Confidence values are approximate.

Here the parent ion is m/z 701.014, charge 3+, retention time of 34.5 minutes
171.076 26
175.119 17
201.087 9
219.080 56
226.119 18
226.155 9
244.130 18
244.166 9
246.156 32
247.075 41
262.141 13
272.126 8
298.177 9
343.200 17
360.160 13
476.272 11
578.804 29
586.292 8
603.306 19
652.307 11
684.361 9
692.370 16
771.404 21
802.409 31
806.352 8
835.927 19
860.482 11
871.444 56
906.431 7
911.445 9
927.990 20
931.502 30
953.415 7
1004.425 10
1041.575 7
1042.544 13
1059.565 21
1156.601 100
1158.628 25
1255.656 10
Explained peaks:
y1: 175.12
y2: 246.16
y7: 802.41
y10: 1156.60
y10²⁺: 578.80
y11: 1255.66
y12²⁺: 692.37
y14²⁺: 771.40
y15²⁺: 835.93
y16²⁺: 871.44
y17²⁺: 927.99
b2: 247.08
b3: 360.16
a2: 219.08
AE internal: 201.09
PK internal: 226.16
AEA internal: 272.13
Peptide matches:
#1 DMIAEASQVPKEPSKEDAR	99%
Molecular formula: C87H145N25O33S; Calculated monoisotopic mass: 2100.0157 Da; Backbone bonds with an ion: 10 of 18; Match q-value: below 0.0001; Taxon: Mus musculus; Observed mass: 2100.020 Da; Order not shown by the fragments: D1-M2, A6-S7, P10-E12, P13-D17

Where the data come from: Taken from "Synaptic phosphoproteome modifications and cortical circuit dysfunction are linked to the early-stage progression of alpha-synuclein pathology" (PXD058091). Organism(s): Mus musculus. Digestion: trypsin. MS2 spectra: HCD, acquired on Orbitrap Fusion Lumos.